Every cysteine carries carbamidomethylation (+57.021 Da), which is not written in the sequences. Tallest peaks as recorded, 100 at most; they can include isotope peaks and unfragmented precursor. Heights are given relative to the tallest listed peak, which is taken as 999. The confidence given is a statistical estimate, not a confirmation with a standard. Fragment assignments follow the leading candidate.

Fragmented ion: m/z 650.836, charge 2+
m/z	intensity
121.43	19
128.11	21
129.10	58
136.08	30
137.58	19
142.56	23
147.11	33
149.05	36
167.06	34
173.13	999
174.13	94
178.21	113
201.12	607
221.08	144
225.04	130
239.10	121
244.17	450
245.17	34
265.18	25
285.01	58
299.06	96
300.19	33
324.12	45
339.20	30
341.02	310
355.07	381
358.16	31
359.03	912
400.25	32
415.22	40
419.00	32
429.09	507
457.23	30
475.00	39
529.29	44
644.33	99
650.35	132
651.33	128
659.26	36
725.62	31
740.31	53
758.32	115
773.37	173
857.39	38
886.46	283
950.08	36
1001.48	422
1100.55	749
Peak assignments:
129.10	y1-H2O
147.11	y1
173.13	a2
174.13	a2 M+1
201.12	b2
244.17	y2
245.17	y2 M+1
300.19	b3
400.25	y4
415.22	b4
457.23	internal VDLE
529.29	y5
644.33	y6
773.37	y7
886.46	y8
1001.48	y9
1100.55	y10
Best hit: TVVDLEDEGVPK (prob. 0.99)
Mods: none; Molecular formula: C56H93N13O22; Theoretical neutral mass: 1299.6558 Da; Share of listed intensity explained: 53%; Bond coverage: 9 of 11; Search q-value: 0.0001; Source protein: Uncharacterized protein LOC113503705 isoform X1 (LOC113503705, A0A7E5WLE1); Protein's organism: Trichoplusia ni; Neutral mass: 1299.657 Da; Residues the ladder does not order: T1-V2, G9-V10

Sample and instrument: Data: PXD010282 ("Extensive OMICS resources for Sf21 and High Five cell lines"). Species in the dataset: Spodoptera frugiperda and Trichoplusia ni. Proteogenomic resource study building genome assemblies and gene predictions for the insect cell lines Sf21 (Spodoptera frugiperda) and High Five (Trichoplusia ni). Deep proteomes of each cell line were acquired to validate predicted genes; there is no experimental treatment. Sample conditions: strain: High Five; material: cells; extract: tryptic peptides, high pH reversed-phase prefractionated; method: MaxQuant Andromeda peak list, HCD FTMS. Protein cleavage by trypsin. Peaks come from MaxQuant's processed lists, in which most multiply charged fragments are given as 1+.